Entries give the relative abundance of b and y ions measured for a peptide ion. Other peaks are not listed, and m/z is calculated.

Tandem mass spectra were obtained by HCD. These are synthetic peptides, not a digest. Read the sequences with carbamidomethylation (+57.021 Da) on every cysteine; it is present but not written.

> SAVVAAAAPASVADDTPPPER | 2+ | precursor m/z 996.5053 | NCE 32
159.076|33 b2
175.119|30 y1
258.145|215 b3
357.213|90 b4
401.214|38 y3
428.250|107 b5
498.267|49 y4
499.287|180 b6
570.325|194 b7
595.320|258 y5
641.362|73 b8
676.328|31 y13^2
696.367|236 y6
711.847|11 y14^2
811.394|118 y7
926.421|26 y8
997.458|133 y9
1096.527|35 y10
1183.559|50 y11
1254.596|36 y12
1351.649|999 y13
1422.686|250 y14
1493.723|151 y15
1494.743|132 b17
1564.760|94 y16
1635.797|53 y17

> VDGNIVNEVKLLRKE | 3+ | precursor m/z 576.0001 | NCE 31
148.060|218 y1
215.103|176 b2
272.124|12 b3
276.155|14 y2
386.167|12 b4
393.763|24 y6^2
432.257|27 y3
443.298|42 y7^2
499.251|28 b5
545.341|32 y4
564.840|100 y9^2
598.320|9 b6
614.375|256 y10^2
658.425|61 y5
670.917|117 y11^2
727.938|66 y12^2
756.449|188 y13^2
786.520|58 y6
813.962|999 y14^2
841.405|17 b8
885.588|27 y7
1014.631|12 y8
1128.674|44 y9
1227.742|25 y10

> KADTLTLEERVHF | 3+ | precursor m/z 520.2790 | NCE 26
166.086|648 y1
200.139|87 b2
303.145|174 y2
344.182|275 y5^2
402.214|76 y3
465.246|341 y7^2
515.769|142 y8^2
572.311|124 y9^2
579.312|89 b10^2
622.835|130 y10^2
628.846|366 b11^2
630.346|122 b6
680.349|492 y11^2
687.357|96 y5
697.375|640 b12^2
715.867|999 y12^2
816.400|173 y6

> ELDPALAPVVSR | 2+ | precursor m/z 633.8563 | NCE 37
175.119|121 y1
243.134|57 b2
262.151|71 y2
314.692|10 y6^2
358.161|39 b3
361.219|54 y3
455.214|6 b4
455.279|77 y9^2
460.288|34 y4
526.251|26 b5
557.341|999 y5
628.378|702 y6
639.335|14 b6
710.372|7 b7
741.462|450 y7
812.499|245 y8
909.552|665 y9
1024.579|90 y10
1137.663|2 y11

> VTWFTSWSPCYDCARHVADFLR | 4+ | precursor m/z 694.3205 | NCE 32
175.119|82 y1
201.123|209 b2
387.203|30 b3
435.271|200 y3
561.589|33 y13^3
593.940|436 y14^3
621.336|49 y5
622.819|173 y10^2
622.951|128 y15^3
680.333|144 y11^2
720.404|31 y6
761.865|216 y12^2
841.880|253 y13^2
857.463|37 y7
890.406|999 y14^2
933.922|447 y15^2
1026.962|140 y16^2
1070.478|148 y17^2
1121.002|94 y18^2
1194.536|44 y19^2

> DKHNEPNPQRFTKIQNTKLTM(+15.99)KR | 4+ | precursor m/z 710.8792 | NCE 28
175.119|394 y1
244.129|308 b2
381.188|143 b3
447.266|69 y7^2
495.231|117 b4
504.287|45 y8^2
551.297|147 y4
568.316|64 y9^2
624.274|238 b5
664.381|385 y5
683.680|150 b17^3
726.379|259 b18^3
739.748|943 y18^3
764.073|107 b19^3
782.762|266 y19^3
792.476|116 y6
796.900|104 b13^2
820.776|999 y20^3
866.462|957 y21^3
889.466|137 b22^3
1109.118|64 y18^2

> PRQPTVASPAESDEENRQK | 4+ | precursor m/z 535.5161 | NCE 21
147.113|7 y1
240.140|13 b4^2
290.664|235 b5^2
340.198|209 b6^2
375.716|236 b7^2
382.220|19 b3
402.204|17 y6^2
419.233|328 b8^2
434.869|481 y11^3
463.880|205 y12^3
487.559|54 y13^3
503.233|30 y8^2
520.581|18 y14^3
567.755|26 y9^2
580.320|115 b5
586.615|20 y16^3
603.273|61 y10^2
651.800|999 y11^2
679.389|140 b6
695.316|500 y12^2
730.834|606 y13^2
750.426|78 b7
780.368|168 y14^2
837.458|56 b8

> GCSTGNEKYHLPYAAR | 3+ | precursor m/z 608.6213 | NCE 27
175.119|101 y1
218.059|214 b2
289.158|259 y5^2
305.091|37 b3
317.193|26 y3
345.700|21 y6^2
414.230|22 y7^2
480.257|28 y4
559.809|34 y9^2
567.735|228 b10^2
577.309|867 y5
624.277|312 b11^2
624.330|25 y10^2
681.352|50 y11^2
690.393|130 y6
709.862|286 y12^2
760.386|365 y13^2
789.854|23 b14^2
803.902|999 y14^2
827.452|112 y7
990.516|53 y8
997.404|25 b9
1134.463|20 b10
1247.547|48 b11

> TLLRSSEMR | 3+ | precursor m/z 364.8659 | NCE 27
175.119|49 y1
215.139|33 b2
306.159|151 y2
383.187|45 y6^2
435.202|8 y3
439.729|999 y7^2
496.271|361 y8^2
522.234|12 y4
609.266|58 y5
658.388|8 b6

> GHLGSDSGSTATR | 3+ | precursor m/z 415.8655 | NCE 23
175.119|109 y1
195.088|547 b2
224.629|268 y4^2
268.145|125 y5^2
276.167|243 y2
284.130|121 b6^2
308.172|240 b3
327.646|190 b7^2
347.204|999 y3
356.156|139 b8^2
365.193|72 b4
399.672|98 b9^2
448.251|925 y4
535.283|497 y5
567.252|701 b6
592.305|369 y6
654.284|157 b7
679.337|62 y7
711.306|487 b8
798.338|120 b9

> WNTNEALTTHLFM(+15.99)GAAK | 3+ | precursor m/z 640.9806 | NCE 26
147.113|90 y1
218.150|23 y2
301.130|178 b2
445.731|87 y8^2
496.255|78 y9^2
546.779|182 y10^2
603.321|207 y11^2
638.840|307 y12^2
640.312|429 y6
703.361|155 y13^2
753.396|36 y7
760.382|379 y14^2
810.906|999 y15^2
867.928|560 y16^2
887.914|39 b16^2
890.455|89 y8
991.503|69 y9
1092.551|79 y10
1205.635|30 y11

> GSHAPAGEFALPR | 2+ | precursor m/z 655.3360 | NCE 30
175.119|24 y1
272.172|36 y2
282.120|403 b3
353.157|311 b4
354.159|10 b8^2
385.256|7 y3
479.261|21 y9^2
514.780|8 y10^2
583.309|58 y11^2
603.361|42 y5
732.404|7 y6
789.425|43 y7
860.462|40 y8
925.416|8 b10
957.515|999 y9
1028.552|204 y10

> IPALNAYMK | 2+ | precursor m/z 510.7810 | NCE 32
147.113|78 y1
211.144|52 b2
278.153|54 y2
282.181|52 b3
441.217|41 y3
454.239|999 y8^2
509.308|3 b5
512.254|35 y4
580.345|8 b6
626.297|99 y5
739.381|242 y6
743.409|5 b7
810.418|361 y7
907.471|258 y8

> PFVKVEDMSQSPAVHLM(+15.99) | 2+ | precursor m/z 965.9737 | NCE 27
245.128|999 b2
344.197|491 b3
416.196|879 y3
472.292|313 b4
571.360|383 b5
683.354|485 y6
700.403|297 b6
770.387|252 y7
815.430|400 b7
883.451|239 b16^2
946.470|279 b8
985.477|310 y9
1116.518|380 y10
1231.545|322 y11